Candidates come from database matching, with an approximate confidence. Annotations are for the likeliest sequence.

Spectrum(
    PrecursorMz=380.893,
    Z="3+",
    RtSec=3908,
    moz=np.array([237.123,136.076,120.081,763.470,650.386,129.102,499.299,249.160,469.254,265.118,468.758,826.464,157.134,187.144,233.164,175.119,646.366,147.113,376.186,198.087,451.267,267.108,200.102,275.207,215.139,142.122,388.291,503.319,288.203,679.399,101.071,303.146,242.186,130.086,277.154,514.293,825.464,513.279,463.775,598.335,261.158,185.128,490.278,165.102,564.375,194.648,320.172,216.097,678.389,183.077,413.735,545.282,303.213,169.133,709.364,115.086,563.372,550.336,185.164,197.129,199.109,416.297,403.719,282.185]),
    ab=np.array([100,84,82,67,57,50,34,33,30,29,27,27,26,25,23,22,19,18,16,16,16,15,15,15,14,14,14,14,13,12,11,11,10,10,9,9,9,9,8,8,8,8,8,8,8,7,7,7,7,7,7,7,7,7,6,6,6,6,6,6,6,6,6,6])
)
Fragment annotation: 147.113 y1 +K, 275.207 y2 +K, 388.291 y3 +L, 194.648 y3++, 503.319 y4 +D, 650.386 y5 +F, 763.470 y6 +L, 463.775 y7++ +Y, 514.293 y8++ +T, 215.139 b2 +LT, 129.102 y1-H2O, 130.086 y1-NH3, 197.129 b2-H2O, 187.144 a2, 376.186 internal-LFD, 120.081 immonium F, 136.076 immonium Y
Putative peptide: LTYLFDLKK
Assignment confidence: tentative, 50%
Other possibilities: ITYLFDLKK (tentative, 50%)
The sequence fits with Ile and with Leu.
Precursor neutral mass: 1139.657 Da

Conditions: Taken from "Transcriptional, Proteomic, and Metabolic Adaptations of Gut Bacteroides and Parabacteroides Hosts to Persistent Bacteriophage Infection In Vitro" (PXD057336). Proteins were subjected to digestion with trypsin. The instrument in this experiment was Orbitrap Exploris 480; ions were fragmented by HCD.